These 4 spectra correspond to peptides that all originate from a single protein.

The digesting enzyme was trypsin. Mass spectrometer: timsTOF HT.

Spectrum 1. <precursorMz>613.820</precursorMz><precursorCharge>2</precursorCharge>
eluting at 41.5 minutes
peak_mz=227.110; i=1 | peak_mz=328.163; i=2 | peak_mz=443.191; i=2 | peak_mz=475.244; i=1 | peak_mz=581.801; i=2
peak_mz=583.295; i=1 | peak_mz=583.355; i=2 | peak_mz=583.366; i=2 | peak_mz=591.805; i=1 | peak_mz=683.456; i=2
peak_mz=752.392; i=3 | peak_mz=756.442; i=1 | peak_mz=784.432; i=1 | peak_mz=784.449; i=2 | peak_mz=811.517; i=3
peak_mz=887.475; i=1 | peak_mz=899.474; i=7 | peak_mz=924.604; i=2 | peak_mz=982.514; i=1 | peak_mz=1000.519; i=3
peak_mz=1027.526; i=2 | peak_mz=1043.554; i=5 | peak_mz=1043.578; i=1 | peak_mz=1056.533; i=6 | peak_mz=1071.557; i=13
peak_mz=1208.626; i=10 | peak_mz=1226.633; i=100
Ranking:
1. GFNRPLVDTAH (confidence 99%)
Fragment ions: 227.110 = y2, 328.163 = y3, 443.191 = y4, 752.392 = y7, 475.244 = b4, 784.449 = b7, 899.474 = b8, 1000.519 = b9, 1071.557 = b10, 982.514 = b9-H2O, 1226.633 = prec

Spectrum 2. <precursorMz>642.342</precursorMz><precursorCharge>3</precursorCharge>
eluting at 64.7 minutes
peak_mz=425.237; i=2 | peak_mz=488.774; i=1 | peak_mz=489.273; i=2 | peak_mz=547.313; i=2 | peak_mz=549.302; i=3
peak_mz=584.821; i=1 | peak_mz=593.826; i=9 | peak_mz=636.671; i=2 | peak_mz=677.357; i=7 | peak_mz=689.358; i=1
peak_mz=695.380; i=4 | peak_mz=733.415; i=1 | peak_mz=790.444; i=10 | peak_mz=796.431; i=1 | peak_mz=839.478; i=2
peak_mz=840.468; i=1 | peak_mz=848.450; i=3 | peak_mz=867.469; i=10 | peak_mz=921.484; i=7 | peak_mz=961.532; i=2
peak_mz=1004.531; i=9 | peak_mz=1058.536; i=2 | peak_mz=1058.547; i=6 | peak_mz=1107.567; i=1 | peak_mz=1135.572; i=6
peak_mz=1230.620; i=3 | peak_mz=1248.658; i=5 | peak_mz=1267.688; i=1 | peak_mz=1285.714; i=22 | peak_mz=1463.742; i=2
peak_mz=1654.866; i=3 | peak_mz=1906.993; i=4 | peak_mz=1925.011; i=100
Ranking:
1. NRPLVDTAHMLQSISSR (confidence 99%)
Fragment ions: 549.302 = y5, 677.357 = y6, 790.444 = y7, 921.484 = y8, 1058.536 = y9, 1230.620 = y11, 1654.866 = y15, 695.380 = b6, 796.431 = b7, 867.469 = b8, 1004.531 = b9, 1135.572 = b10, 1248.658 = b11, 1463.742 = b13, 425.237 = b8-H2O^2, 839.478 = a8, 636.671 = prec-NH3^3, 1925.011 = prec

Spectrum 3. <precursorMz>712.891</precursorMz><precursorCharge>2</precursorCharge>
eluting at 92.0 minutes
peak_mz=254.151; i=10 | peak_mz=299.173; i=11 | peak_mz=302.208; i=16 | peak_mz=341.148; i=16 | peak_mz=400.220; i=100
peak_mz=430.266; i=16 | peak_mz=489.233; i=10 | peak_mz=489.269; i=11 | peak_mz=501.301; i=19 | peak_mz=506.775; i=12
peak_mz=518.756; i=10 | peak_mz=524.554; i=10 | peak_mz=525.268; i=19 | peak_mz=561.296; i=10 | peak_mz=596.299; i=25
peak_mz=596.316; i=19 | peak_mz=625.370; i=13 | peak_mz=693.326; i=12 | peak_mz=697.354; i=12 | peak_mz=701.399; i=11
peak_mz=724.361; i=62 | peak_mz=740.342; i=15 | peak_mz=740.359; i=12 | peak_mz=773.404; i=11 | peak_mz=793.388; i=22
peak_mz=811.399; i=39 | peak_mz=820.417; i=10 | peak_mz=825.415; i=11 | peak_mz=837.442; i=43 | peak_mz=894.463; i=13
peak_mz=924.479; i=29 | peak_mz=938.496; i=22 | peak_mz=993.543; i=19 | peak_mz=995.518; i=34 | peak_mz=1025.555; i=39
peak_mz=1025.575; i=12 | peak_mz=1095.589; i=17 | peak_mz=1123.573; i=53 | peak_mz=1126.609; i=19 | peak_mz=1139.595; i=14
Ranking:
1. GQITPDQALAQIGL (confidence 99%)
Fragment ions: 302.208 = y3, 430.266 = y4, 501.301 = y5, 1025.555 = y10, 1126.609 = y11, 299.173 = b3, 400.220 = b4, 740.359 = b7, 811.399 = b8, 924.479 = b9, 995.518 = b10, 1123.573 = b11, 793.388 = b8-H2O, 341.148 = int PDQ, 525.268 = int PDQAL

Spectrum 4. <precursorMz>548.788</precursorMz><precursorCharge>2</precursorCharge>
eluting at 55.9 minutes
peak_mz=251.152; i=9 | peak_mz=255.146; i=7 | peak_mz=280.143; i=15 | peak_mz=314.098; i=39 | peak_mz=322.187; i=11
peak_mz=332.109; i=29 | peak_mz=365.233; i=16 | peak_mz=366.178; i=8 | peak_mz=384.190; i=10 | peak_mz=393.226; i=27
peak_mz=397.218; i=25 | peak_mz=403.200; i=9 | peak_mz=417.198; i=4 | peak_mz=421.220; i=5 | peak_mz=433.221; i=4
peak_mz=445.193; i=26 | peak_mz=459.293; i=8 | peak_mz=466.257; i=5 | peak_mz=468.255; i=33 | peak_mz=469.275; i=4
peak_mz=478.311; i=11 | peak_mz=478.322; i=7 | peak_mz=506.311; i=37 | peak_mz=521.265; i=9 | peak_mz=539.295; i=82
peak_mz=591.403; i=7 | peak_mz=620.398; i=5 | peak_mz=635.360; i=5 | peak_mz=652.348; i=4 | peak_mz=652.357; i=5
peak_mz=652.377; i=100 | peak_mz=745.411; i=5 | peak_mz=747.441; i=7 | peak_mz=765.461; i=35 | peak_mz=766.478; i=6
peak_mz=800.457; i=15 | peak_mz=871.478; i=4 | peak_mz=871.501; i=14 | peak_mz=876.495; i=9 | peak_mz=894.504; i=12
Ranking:
1. DSELIAAHLQ (confidence 99%)
Fragment ions: 397.218 = y3, 468.255 = y4, 539.295 = y5, 652.377 = y6, 765.461 = y7, 894.504 = y8, 332.109 = b3, 445.193 = b4, 876.495 = y8-H2O, 314.098 = b3-H2O, 417.198 = a4, 251.152 = int HL, 280.143 = int AAH, 322.187 = int AHL, 393.226 = int IAAH

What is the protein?
Phage protein (A0A6M4B773, Pseudomonas phage).

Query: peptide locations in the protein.
DSELIAAHLQ (6-15), GQITPDQALAQIGL (133-146), GFNRPLVDTAH (173-183), NRPLVDTAHMLQSISSR (175-191).

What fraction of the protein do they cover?
Together they cover 43 out of 193 residues (22%).